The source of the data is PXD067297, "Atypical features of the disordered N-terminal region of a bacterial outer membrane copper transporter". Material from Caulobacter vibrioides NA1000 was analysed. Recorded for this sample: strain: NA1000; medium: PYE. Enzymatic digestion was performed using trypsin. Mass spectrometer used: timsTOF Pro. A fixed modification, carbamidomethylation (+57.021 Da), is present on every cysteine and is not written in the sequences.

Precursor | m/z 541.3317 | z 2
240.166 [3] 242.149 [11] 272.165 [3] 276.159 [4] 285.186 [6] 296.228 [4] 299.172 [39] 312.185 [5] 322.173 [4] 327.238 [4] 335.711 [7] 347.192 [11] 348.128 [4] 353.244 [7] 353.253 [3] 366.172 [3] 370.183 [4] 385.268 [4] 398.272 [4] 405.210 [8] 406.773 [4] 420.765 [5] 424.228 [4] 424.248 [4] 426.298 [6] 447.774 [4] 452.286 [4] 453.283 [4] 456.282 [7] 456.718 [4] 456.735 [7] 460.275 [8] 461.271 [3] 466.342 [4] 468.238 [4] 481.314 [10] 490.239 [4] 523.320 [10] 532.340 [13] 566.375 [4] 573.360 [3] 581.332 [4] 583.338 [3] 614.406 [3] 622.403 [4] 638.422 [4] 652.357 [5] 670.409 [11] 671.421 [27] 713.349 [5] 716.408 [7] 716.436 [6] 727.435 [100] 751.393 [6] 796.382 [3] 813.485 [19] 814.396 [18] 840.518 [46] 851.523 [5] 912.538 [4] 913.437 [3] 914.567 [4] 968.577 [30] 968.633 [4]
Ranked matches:
1) LGALGPLLAEK - 99%
Modifications: none; Monoisotopic mass: 1080.6543 Da; Precursor error: -5.0 ppm; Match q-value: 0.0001; Order taken from the database: E10-K11
Fragment matches: b(3) 242.149, y(2) 276.159, int GALG 299.172, y(6)^2 335.711, y(3) 347.192, y(8)^2 420.765, y(9)-NH3^2 447.774, y(9)^2 456.282, y(4) 460.275, y(5) 573.360, y(6) 670.409, y(7) 727.435, y(8) 840.518, y(10) 968.577